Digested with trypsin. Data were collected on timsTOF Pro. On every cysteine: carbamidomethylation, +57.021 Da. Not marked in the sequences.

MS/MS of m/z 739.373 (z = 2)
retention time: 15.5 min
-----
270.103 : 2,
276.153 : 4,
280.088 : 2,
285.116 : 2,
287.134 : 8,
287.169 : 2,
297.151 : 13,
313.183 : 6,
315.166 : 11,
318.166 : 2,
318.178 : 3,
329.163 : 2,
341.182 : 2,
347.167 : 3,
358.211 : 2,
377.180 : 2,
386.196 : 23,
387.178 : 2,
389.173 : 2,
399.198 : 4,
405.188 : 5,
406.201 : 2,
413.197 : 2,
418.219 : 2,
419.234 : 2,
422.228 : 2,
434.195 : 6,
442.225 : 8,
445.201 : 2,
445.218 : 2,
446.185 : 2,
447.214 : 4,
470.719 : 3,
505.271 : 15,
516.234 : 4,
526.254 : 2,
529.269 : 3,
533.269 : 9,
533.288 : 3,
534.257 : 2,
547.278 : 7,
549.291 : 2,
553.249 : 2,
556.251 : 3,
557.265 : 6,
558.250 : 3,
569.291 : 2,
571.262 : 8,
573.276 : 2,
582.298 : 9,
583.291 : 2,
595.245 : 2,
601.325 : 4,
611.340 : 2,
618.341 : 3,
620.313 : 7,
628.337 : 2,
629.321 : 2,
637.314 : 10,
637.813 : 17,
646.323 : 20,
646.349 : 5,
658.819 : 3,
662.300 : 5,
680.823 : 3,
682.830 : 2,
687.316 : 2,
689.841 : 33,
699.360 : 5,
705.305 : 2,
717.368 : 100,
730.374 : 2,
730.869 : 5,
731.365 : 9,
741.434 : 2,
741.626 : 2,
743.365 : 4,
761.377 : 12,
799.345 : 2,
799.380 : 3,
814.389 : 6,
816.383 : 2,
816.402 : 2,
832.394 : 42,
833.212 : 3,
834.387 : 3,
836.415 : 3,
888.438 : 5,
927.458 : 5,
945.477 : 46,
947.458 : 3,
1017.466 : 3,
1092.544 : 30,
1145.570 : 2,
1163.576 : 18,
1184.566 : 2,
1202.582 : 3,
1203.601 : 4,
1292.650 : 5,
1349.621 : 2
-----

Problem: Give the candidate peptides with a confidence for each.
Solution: VSQAFLDPSKEEK
Confidence: confident
Runners-up: none found

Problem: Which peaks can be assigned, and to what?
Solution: y2 at 276.15, internal-SQA at 287.13, a3 at 287.17, b3-H2O at 297.15, internal-PSK at 313.18, b3 at 315.17, internal-QAF at 347.17, b4 at 386.20, y3-H2O at 387.18, y3 at 405.19, internal-LDPS at 413.20, internal-SQAF at 434.20, internal-PSKE at 442.23, a5 at 505.27, b5-NH3 at 516.23, b5 at 533.27, y4 at 533.29, internal-PSKEE at 571.26, y10++ at 582.30, y5 at 620.31, b6-H2O at 628.34, b6-NH3 at 629.32, y11-H2O++ at 637.31, y11-NH3++ at 637.81, y11++ at 646.32, b6 at 646.35, y12-H2O++ at 680.82, y12++ at 689.84, y6-H2O at 699.36, y6 at 717.37, parent-H2O++ at 730.37, parent-NH3++ at 730.87, parent-NH3++ isotope at 731.37, b7-H2O at 743.37, b7 at 761.38, y7-H2O at 814.39, y7 at 832.39, b9-H2O at 927.46, b9 at 945.48, y9 at 1092.54, y10-H2O at 1145.57, y10 at 1163.58, b11-H2O at 1184.57, b11 at 1202.58

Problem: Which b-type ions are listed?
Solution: b3, b4, b5, b6, b7, b9 and b11.

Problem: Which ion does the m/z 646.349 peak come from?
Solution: The peak at m/z 646.349 is the ion b6, which here means the first 6 residues (VSQAFL), charge 1+.

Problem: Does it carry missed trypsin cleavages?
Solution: 1 in total, after K10.